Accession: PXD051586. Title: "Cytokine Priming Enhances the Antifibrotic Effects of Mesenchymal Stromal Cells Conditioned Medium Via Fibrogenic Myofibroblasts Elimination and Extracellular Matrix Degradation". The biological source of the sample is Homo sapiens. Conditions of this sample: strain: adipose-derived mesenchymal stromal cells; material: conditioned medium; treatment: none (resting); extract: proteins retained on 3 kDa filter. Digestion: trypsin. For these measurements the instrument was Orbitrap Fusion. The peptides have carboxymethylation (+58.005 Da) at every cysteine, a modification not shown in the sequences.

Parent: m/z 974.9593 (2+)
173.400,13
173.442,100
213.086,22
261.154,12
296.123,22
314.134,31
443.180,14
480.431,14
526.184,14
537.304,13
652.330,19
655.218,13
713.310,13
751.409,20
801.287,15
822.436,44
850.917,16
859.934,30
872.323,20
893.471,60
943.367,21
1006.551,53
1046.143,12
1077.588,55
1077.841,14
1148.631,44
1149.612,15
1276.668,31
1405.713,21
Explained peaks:
* 213.086 = int DP
* 261.154 = y2
* 296.123 = int PDT-H2O
* 314.134 = int PDT
* 443.180 = int PDTE
* 526.184 = b5-H2O
* 537.304 = y4
* 652.330 = y5
* 655.218 = b6-H2O
* 751.409 = y6
* 801.287 = b7
* 822.436 = y7
* 850.917 = y16-H2O^2
* 859.934 = y16^2
* 872.323 = b8
* 893.471 = y8
* 943.367 = b9
* 1006.551 = y9
* 1077.588 = y10
* 1148.631 = y11
* 1276.668 = y12
* 1405.713 = y13
Candidate peptides:
#1 DDPDTEQAALAAVDYINK: 99%
Modifications: none; Formula: C83H129N21O33; Calculated mass: 1947.9062 Da; Precursor error: -1.1 ppm; Matched intensity: 77%; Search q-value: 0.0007; Observed mass: 1947.904 Da; Peptide ends: one end was not made by the enzyme; Residues whose order the peaks leave open: P3-T5, Y15-I16, N17-K18